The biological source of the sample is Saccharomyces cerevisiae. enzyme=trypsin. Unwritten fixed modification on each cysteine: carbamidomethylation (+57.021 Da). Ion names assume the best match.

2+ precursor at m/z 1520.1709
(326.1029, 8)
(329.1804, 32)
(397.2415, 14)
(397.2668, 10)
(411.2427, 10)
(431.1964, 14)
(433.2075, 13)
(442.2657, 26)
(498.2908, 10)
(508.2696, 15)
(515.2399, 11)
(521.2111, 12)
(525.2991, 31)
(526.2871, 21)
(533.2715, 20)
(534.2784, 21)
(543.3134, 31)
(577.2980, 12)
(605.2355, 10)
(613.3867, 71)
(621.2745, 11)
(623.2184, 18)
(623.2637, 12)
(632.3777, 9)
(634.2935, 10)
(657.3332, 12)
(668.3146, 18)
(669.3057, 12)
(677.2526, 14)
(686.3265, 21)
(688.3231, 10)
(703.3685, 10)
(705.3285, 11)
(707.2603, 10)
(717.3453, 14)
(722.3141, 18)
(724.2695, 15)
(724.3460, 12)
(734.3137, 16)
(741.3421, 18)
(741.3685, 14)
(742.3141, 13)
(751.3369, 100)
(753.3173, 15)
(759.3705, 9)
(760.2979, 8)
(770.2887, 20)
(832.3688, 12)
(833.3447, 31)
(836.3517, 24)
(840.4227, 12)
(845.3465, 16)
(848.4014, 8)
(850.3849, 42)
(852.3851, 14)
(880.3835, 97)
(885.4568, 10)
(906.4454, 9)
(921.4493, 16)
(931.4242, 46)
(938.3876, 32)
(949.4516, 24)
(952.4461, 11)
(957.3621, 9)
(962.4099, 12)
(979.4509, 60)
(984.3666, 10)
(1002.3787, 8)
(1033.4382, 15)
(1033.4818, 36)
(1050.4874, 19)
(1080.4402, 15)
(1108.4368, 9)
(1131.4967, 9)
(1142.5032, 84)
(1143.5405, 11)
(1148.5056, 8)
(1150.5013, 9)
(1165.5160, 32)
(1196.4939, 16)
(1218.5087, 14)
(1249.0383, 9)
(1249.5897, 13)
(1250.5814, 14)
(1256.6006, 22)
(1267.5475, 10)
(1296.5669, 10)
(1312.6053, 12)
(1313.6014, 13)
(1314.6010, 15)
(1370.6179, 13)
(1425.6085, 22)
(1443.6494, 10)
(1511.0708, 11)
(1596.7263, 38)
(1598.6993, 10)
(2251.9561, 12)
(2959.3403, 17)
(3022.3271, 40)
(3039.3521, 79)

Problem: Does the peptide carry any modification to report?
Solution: Yes. To report: oxidation on M7 and dioxidation on W20.

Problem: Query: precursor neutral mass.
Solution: With 1.00728 as the proton mass, (m/z − 1.00728) × 2 = 3038.327 Da.

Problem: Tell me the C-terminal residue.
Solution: The residue is lysine (K).

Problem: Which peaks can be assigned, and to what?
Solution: y5 = 533.2715; y6 = 751.3369; y7 = 880.3835; y8 = 979.4509; y9 = 1142.5032; y11 = 1370.6179; y13 = 1596.7263; y20^2 = 1249.0383; b3 = 329.1804; b4 = 442.2657; b5 = 543.3134; b7 = 850.3849; b8 = 949.4516; b9 = 1050.4874; b10 = 1165.5160; b11 = 1312.6053; b12 = 1443.6494; y6-NH3 = 734.3137; y8-NH3 = 962.4099; y12-H2O^2 = 741.3421; b5-H2O = 525.2991; b5-NH3 = 526.2871; b6-NH3 = 686.3265; b7-H2O = 832.3688; b7-NH3 = 833.3447; b8-CH4SO = 885.4568; b8-H2O = 931.4242; b9-NH3 = 1033.4818; b10-NH3 = 1148.5056; b12-H2O = 1425.6085; precursor = 3039.3521; internal PEDIYV = 717.3453; b11 M+1 = 1313.6014; b11 M+2 = 1314.6010

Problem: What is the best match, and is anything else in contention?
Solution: QVTLTCM(+15.99)VTDFMPEDIYVEW(+31.99)TNNGK
Reliability: highly likely, 90%
Alternatives: none

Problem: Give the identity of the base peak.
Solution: m/z 751.3369 is labelled y6, which refers to the last 6 residues (WTNNGK), charge 1+.

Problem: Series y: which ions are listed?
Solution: y5, y6, y7, y8, y9, y11, y13 and y20.

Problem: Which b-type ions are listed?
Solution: b3, b4, b5, b7, b8, b9, b10, b11 and b12.